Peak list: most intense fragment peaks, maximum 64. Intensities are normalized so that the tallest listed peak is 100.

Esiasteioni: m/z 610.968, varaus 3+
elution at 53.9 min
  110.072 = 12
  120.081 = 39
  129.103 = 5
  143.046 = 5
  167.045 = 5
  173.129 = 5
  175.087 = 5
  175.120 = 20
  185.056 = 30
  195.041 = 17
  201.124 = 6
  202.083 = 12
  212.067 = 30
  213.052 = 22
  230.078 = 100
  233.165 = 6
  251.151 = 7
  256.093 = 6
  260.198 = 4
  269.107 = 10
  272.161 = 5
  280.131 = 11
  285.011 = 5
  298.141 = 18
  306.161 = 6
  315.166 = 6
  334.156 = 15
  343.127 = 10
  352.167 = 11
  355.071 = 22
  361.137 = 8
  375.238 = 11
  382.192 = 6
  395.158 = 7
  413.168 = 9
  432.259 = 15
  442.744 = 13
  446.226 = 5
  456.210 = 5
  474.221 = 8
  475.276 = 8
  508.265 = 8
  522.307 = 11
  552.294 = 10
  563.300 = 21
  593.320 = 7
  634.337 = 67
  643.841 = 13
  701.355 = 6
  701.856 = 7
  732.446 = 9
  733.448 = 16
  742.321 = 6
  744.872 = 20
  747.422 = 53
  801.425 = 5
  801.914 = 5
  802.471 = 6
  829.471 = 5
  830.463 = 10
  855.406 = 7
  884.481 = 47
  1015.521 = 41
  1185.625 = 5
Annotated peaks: {"y1": 175.120, "y3": 375.238, "y4": 432.259, "y5": 563.300, "y6": 634.337, "y7": 747.422, "y8": 884.481, "y8^2": 442.744, "y9": 1015.521, "y9^2": 508.265, "y11": 1185.625, "y11^2": 593.320, "y12^2": 643.841, "y13^2": 701.355, "y14^2": 744.872, "b2": 230.078, "b2-18": 212.067, "b2-17": 213.052, "b4-17": 413.168, "a2": 202.083, "a3": 315.166, "int(IS-28)": 173.129, "int(IS)": 201.124, "int(HL)": 251.151, "int(MH)": 269.107, "int(TGI)": 272.161, "int(SDTG)": 361.137, "int(IMH)": 382.192, "imm. H": 110.072, "y13^2+i": 701.856}
Rank 1: DNISDTGIMHLAMGSLR
Est. probability: 0.99
Calculated mass: 1829.8764 Da
Share of listed intensity explained: 63%
Cleavages seen: 13 of 16
Protein: F-box/LRR-repeat protein 14 (FBXL14, Q8N1E6)
Species: Homo sapiens
Neutral mass: 1829.882 Da

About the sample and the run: This sample is of Homo sapiens origin. Fragmentation type: HCD.